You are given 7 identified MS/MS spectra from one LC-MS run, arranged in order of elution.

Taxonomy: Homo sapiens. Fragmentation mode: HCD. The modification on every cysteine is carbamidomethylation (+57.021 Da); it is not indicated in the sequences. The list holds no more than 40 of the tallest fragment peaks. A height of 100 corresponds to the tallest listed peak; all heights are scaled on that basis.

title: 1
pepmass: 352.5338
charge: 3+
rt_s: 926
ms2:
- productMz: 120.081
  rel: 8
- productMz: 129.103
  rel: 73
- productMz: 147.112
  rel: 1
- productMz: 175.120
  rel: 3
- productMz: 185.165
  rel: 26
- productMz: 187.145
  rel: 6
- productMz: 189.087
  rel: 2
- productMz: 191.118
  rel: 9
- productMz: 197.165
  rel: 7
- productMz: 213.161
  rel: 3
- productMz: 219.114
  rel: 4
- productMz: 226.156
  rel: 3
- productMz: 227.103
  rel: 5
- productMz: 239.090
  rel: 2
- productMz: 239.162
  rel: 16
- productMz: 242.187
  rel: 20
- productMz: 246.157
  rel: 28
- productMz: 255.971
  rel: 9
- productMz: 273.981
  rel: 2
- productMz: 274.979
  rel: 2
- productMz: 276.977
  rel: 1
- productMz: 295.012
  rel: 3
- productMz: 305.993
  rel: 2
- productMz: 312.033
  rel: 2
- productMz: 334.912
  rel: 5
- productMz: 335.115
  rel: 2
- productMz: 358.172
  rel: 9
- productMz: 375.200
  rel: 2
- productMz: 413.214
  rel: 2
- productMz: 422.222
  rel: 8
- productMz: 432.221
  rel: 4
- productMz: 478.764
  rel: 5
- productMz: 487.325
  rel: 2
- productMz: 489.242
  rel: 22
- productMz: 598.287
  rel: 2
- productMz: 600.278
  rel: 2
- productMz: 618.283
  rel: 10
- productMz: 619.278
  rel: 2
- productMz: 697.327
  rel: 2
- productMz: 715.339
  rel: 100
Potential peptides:
1. VLKPEGGEAR (firm)
Calculated mass: 1054.5771 Da
Residues the ladder does not order: none
Fragment matches: 175.12: y1, 185.17: a2, 213.16: b2, 226.16: internal-KP, 227.10: internal-PE, 242.19: internal-LK, 246.16: y2, 358.17: y7++, 375.20: y3, 413.21: y8-H2O++, 422.22: y8++, 432.22: y4, 478.76: y9++, 489.24: y5, 600.28: y6-H2O, 618.28: y6, 697.33: y7-H2O, 715.34: y7

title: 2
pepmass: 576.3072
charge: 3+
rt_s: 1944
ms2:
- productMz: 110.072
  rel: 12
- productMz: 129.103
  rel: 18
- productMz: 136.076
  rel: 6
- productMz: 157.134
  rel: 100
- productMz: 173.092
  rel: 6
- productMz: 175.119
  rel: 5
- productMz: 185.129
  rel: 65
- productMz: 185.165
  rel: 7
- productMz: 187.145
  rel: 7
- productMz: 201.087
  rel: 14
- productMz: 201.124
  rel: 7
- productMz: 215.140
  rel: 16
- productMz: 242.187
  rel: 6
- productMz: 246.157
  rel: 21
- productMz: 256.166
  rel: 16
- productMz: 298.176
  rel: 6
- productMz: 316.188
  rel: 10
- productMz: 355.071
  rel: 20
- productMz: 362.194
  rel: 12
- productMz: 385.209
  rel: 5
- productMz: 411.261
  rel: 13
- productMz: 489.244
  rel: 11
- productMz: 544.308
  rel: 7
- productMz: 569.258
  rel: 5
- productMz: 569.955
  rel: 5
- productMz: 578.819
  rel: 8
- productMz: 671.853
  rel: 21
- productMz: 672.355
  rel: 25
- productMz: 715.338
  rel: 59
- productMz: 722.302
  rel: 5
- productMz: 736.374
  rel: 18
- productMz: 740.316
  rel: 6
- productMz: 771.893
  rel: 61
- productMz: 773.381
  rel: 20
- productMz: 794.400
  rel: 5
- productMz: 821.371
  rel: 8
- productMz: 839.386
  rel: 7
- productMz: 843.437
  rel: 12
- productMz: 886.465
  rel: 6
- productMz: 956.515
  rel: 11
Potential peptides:
1. ALAEGQ[Deamidated]TVLKPEGGEAR (firm)
Calculated mass: 1725.8897 Da
Residues the ladder does not order: A1-L2, G5-Q6, T7-V8, P11-E12, G13-E15
Fragment matches: 157.13: a2, 173.09: internal-AE-CO, 175.12: y1, 185.13: b2, 201.09: internal-AE, 201.12: internal-TV, 242.19: internal-LK, 246.16: y2, 256.17: b3, 385.21: b4, 489.24: y5, 578.82: y11++, 671.85: y13++, 672.36: y13++ isotope, 715.34: y7, 736.37: y14++, 771.89: y15++, 843.44: y8, 956.52: y9

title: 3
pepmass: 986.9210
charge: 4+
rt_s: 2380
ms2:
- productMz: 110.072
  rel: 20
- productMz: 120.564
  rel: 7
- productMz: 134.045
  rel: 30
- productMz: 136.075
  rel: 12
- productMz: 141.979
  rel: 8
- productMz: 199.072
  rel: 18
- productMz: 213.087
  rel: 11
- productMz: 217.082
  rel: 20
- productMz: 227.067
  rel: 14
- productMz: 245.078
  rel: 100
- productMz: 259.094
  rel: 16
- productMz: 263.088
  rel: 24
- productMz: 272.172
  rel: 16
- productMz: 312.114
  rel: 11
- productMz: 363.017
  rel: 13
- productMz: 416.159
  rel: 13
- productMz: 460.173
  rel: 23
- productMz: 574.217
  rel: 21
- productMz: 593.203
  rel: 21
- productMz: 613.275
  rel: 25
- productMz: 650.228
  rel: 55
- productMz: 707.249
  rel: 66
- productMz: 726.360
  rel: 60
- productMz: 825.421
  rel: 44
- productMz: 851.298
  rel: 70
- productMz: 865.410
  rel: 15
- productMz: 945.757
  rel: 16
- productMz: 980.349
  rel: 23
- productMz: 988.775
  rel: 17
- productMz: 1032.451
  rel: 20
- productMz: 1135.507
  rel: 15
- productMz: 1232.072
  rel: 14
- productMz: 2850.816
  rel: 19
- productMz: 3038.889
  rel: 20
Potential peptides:
1. PSHYQLVSGSSTEDSLHVHAQMAENEEEGSGGGGSEED via the M+1 peak (good)
Calculated mass: 3942.6358 Da
Residues the ladder does not order: P1-Q5, S8-A23, E24-E26, G29-S30, G33-E36
Fragment matches: 110.07: imm H, 134.05: y1, 136.08: imm Y, 199.07: internal-SE-H2O, 217.08: internal-SE, 245.08: y2-H2O, 259.09: internal-EE, 263.09: y2, 593.20: y6, 613.28: b5, 650.23: y7, 707.25: y8, 726.36: b6, 825.42: b7, 851.30: y10, 945.76: b26+++, 980.35: y11, 988.78: b27+++, 1232.07: b23++

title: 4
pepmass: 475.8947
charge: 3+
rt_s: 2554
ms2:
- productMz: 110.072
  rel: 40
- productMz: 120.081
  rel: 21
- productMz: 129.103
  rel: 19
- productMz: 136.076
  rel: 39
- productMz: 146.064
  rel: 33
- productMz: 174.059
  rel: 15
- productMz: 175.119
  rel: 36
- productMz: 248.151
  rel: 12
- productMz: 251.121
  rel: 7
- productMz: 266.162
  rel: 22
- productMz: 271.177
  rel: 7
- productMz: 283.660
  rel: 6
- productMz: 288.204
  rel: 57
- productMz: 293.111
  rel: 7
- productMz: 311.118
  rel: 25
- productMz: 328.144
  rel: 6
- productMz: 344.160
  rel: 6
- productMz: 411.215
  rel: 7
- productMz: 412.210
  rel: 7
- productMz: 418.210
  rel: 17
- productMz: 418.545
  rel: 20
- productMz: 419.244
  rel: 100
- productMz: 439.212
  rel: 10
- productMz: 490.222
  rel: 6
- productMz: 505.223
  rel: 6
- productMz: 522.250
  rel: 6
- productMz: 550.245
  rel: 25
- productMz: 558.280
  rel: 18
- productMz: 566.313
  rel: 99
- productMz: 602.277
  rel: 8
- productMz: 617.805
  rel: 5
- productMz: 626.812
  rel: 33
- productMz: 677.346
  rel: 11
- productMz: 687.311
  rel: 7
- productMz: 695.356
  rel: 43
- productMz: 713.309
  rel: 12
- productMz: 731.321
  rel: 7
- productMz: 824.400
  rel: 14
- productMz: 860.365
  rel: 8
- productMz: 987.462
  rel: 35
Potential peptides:
1. [Acetyl]-MHKYEEFMLR (firm)
Calculated mass: 1424.6581 Da
Residues the ladder does not order: none
Fragment matches: 110.07: imm H, 120.08: imm F, 136.08: imm Y, 146.06: a1, 174.06: b1, 175.12: y1, 266.16: internal-HK, 271.18: y2-NH3, 283.66: y4++, 288.20: y2, 293.11: b2-H2O, 311.12: b2, 411.22: a3, 418.21: y9+++, 418.55: y9+++ isotope, 419.24: y3, 439.21: b3, 558.28: y8++, 566.31: y4, 602.28: b4, 617.81: y9-H2O++, 626.81: y9++, 677.35: y5-H2O, 695.36: y5, 713.31: b5-H2O, 731.32: b5, 824.40: y6, 860.37: b6, 987.46: y7

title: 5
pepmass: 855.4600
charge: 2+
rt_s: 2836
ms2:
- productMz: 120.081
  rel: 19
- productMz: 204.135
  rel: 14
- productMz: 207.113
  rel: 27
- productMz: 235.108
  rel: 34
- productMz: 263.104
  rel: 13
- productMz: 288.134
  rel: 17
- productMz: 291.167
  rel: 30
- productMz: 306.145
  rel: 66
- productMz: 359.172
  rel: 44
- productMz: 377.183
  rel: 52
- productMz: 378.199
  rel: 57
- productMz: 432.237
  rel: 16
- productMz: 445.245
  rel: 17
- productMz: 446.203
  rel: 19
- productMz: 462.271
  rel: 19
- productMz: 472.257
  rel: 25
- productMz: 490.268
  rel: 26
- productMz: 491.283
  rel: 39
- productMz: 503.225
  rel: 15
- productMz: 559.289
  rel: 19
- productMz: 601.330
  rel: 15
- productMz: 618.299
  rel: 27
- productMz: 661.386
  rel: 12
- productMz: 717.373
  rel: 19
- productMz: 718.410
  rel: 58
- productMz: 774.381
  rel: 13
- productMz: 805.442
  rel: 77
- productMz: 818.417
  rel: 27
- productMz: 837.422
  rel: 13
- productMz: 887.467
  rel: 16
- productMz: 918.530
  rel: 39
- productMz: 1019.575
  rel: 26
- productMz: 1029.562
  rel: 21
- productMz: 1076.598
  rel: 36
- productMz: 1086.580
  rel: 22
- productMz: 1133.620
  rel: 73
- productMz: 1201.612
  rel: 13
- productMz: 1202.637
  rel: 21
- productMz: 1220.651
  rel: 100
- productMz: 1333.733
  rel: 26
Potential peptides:
1. SFAALSGGTLSGGILSSGK (firm)
Calculated mass: 1708.8996 Da
Residues the ladder does not order: S1-F2, G13-I14, G18-K19
Fragment matches: 120.08: imm F, 204.14: y2, 207.11: a2, 235.11: b2, 288.13: b3-H2O, 291.17: y3, 306.15: b3, 359.17: b4-H2O, 377.18: b4, 378.20: y4, 462.27: a5, 472.26: b5-H2O, 490.27: b5, 491.28: y5, 559.29: b6-H2O, 661.39: y7, 718.41: y8, 774.38: b9-H2O, 805.44: y9, 887.47: b10-H2O, 918.53: y10, 1019.58: y11, 1076.60: y12, 1133.62: y13, 1202.64: y14-H2O, 1220.65: y14, 1333.73: y15

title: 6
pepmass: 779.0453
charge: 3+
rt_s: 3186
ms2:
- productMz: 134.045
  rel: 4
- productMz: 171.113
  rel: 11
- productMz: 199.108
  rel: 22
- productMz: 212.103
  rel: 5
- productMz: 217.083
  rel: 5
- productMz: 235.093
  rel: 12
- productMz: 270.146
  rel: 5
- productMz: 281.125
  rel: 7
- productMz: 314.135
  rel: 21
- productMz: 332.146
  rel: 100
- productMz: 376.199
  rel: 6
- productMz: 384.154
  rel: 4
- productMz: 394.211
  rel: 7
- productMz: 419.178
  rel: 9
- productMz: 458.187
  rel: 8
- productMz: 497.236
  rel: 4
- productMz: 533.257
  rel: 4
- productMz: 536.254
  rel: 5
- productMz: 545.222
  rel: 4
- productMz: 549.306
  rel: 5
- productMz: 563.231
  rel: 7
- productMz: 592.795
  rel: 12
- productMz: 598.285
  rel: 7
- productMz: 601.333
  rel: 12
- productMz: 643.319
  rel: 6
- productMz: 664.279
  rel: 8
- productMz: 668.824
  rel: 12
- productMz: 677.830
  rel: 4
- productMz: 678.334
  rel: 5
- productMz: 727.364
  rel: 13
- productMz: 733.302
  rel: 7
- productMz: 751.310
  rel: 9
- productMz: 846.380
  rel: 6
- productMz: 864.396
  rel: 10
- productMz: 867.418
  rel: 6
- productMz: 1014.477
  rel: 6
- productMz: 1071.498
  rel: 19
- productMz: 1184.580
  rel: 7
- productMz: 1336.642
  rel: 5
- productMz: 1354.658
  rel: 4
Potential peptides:
1. NPSIGESSIEGLTSVLSTSGSPTD (firm)
Calculated mass: 2334.1074 Da
Residues the ladder does not order: N1-P2, S3-E6, S7-E10, T13-V15, S19-G20
Fragment matches: 134.05: y1, 171.11: internal-IG, 199.11: internal-PT, 212.10: b2, 217.08: y2-H2O, 235.09: y2, 281.13: b3-H2O, 314.14: y3-H2O, 332.15: y3, 394.21: b4-H2O, 419.18: y4, 458.19: y5-H2O, 545.22: y6-H2O, 563.23: y6, 598.29: b6, 664.28: y7, 733.30: y8-H2O, 751.31: y8, 846.38: y9-H2O, 864.40: y9, 867.42: b9-H2O, 1014.48: b10, 1071.50: b11, 1184.58: b12, 1354.66: b14-H2O

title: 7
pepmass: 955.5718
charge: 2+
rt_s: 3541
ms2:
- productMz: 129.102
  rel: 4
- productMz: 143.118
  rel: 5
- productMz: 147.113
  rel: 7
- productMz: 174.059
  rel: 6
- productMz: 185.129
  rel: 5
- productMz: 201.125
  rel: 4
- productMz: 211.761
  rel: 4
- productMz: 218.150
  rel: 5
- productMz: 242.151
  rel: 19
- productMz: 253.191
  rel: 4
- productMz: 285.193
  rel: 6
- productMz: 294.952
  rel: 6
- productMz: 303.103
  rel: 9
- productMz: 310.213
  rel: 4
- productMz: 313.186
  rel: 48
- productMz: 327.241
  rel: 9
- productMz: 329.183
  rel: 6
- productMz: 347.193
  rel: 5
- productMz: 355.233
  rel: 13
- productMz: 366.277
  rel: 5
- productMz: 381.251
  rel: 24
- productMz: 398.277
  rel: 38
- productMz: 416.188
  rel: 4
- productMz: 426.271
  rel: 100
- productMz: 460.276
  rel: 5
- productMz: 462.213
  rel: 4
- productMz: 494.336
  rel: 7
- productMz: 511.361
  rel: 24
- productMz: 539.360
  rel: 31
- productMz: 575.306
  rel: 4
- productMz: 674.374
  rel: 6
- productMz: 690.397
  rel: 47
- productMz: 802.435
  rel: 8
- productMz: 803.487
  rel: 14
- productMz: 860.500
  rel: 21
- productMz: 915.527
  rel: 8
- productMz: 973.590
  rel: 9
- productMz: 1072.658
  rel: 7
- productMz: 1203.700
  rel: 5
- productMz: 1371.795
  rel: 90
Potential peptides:
1. IAGIAIPAMVIGIPVYVGR (firm)
Calculated mass: 1909.1223 Da
Residues the ladder does not order: I1-A2, P7-A8, P14-R19
Fragment matches: 185.13: b2, 242.15: b3, 310.21: internal-IPV, 313.19: internal-AGIA, 327.24: a4, 355.23: b4, 381.25: internal-IGIP, 398.28: a5, 426.27: b5, 511.36: a6, 539.36: b6, 690.40: y6, 803.49: y7, 860.50: y8, 973.59: y9, 1072.66: y10, 1203.70: y11, 1371.80: y13